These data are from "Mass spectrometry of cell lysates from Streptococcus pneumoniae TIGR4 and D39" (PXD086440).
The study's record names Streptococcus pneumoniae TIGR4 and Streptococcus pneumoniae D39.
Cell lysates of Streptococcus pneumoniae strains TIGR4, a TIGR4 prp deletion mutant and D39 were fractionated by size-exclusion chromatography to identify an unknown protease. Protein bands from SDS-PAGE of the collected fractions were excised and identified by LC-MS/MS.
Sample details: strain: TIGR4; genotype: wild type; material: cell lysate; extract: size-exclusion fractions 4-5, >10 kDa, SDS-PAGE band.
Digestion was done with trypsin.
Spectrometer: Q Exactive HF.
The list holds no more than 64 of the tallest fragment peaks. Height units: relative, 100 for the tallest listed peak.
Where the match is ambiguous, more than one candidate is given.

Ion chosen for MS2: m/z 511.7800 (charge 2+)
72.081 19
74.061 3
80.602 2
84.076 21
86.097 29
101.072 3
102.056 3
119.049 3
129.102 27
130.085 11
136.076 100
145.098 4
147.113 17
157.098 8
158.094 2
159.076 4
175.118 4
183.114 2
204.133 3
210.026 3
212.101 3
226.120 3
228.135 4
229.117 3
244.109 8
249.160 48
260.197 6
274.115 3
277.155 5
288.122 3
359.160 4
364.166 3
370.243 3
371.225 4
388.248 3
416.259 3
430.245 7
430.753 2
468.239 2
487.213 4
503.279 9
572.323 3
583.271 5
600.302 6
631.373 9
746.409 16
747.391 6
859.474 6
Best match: YLDKDQLK [99%]
Mods: none
Mass error: +1.0 ppm
Intensity explained: 69%
Cleavages seen: 7 of 7
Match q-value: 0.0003
Neutral mass: 1021.545 Da
Residues the ladder does not order: none
Annotated peaks: 147.113 y1 +K; 260.197 y2 +L; 388.248 y3 +Q; 503.279 y4 +D; 631.373 y5 +K; 746.409 y6 +D; 859.474 y7 +L; 430.245 y7^2+; 277.155 b2 +YL; 129.102 y1-H2O; 130.085 y1-NH3; 370.243 y3-H2O; 371.225 y3-NH3; 249.160 a2; 229.117 internal LD; 487.213 internal DKDQ; 86.097 Imm-L/I; 101.072 Imm-Q; 136.076 Imm-Y